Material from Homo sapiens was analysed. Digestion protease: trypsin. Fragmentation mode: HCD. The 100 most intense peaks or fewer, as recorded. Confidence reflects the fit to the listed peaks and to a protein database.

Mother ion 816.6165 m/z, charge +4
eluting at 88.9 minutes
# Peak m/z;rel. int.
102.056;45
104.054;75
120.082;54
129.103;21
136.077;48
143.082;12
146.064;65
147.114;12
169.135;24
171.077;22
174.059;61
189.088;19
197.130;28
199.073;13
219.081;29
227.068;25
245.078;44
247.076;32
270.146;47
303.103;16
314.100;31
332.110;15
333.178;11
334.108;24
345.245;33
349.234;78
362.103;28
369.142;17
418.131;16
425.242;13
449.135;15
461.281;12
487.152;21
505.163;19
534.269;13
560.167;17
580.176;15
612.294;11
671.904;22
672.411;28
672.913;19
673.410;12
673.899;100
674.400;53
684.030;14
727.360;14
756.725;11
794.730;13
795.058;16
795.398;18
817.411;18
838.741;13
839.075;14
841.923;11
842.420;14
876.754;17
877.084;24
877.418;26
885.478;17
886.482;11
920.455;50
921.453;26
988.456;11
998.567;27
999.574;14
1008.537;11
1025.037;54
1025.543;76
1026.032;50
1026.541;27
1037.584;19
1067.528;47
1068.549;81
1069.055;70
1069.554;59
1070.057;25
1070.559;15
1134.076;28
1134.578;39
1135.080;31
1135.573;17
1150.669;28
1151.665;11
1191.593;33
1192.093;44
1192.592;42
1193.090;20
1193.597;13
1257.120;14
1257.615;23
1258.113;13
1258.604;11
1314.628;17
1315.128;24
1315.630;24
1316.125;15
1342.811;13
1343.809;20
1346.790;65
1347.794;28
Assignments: 147.11: y1 | 333.18: y3 | 461.28: y4 | 920.46: y8 | 1067.53: y9 | 534.27: y9++ | 841.92: y14++ | 1025.04: y17++ | 1068.55: y18++ | 1134.08: y19++ | 1191.59: y20++ | 794.73: y20+++ | 1257.12: y21++ | 1314.63: y22++ | 876.75: y22+++ | 174.06: b1 | 303.10: b2 | 418.13: b3 | 505.16: b4 | 129.10: y1-H2O | 487.15: b4-H2O | 146.06: a1 | 314.10: int. EDS-H2O | 332.11: int. EDS | 334.11: int. DSM | 362.10: int. DMD | 449.14: int. DSMD | 102.06: immonium E | 104.05: immonium M | 120.08: immonium F | 136.08: immonium Y | 795.06: y20+++ 13C | 795.40: y20+++ 13C2 | 842.42: y14++ 13C | 877.08: y22+++ 13C | 877.42: y22+++ 13C2 | 921.45: y8 13C | 1025.54: y17++ 13C | 1069.06: y18++ 13C | 1069.55: y18++ 13C2 | 1070.06: y18++ 13C3 | 1134.58: y19++ 13C | 1135.08: y19++ 13C2 | 1135.57: y19++ 13C3 | 1192.09: y20++ 13C | 1192.59: y20++ 13C2 | 1193.09: y20++ 13C3 | 1257.62: y21++ 13C | 1258.11: y21++ 13C2 | 1258.60: y21++ 13C3 | 1315.13: y22++ 13C | 1315.63: y22++ 13C2 | 1316.13: y22++ 13C3
Suggested sequence: (ac)-MEDSMDMDMSPLRPQNYLFGC(cam)ELKADK, probability 99%
Modifications: acetylation on the N-terminus and carbamidomethylation on C21
Calculated mass: 3262.4113 Da
Error: +7.8 ppm
Intensity explained: 58%
Protein match: Nucleophosmin (NPM1, P06748)
Species: Homo sapiens
Order not fixed by the main ion series: P11-R13, P14-L18, G20-L23, A25-D26